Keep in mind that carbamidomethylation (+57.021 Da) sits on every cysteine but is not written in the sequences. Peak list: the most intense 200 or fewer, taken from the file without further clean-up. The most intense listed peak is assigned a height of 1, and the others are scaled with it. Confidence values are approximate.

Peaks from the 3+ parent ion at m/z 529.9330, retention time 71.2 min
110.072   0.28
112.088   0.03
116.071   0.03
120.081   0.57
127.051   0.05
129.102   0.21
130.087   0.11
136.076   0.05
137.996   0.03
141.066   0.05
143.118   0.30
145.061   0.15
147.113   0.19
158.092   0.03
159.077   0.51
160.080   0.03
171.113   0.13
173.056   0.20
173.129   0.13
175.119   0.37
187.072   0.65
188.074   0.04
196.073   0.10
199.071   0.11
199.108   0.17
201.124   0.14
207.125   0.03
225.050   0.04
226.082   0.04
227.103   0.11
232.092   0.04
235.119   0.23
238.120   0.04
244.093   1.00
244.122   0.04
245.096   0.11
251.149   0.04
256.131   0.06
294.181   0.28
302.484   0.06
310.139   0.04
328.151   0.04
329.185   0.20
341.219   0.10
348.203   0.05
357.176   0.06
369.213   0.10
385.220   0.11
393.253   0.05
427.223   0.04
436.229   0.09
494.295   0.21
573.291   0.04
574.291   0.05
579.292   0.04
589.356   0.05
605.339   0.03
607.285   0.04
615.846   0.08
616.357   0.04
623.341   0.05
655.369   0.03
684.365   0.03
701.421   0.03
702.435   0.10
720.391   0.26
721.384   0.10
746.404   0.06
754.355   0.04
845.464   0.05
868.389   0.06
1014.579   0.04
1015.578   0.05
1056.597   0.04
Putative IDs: {"DGSPHLFNPETVFK": "confident, 99%"}
Calculated mass: 1586.7729 Da; Precursor error: +2.7 ppm; Matched intensity: 33%; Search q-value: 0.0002; Order taken from the database: D1-G2, S3-L6
Peak labels:
147.113: y1
294.181: y2
393.253: y3
494.295: y4
623.341: y5
720.391: y6
173.056: b2
607.285: b6
754.355: b7
868.389: b8
129.102: y1-H2O
130.087: y1-NH3
605.339: y5-H2O
145.061: a2
232.092: a3
579.292: a6
310.139: int(PET-H2O)
328.151: int(PET)
348.203: int(PHL)
574.291: int(PETVF)
110.072: imm. H
120.081: imm. F

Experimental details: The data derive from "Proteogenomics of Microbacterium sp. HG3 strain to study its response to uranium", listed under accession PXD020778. The specimen is from Microbacterium sp. The sample: strain: HG3. Proteins were cut into peptides with trypsin. Instrument of acquisition: Q Exactive HF.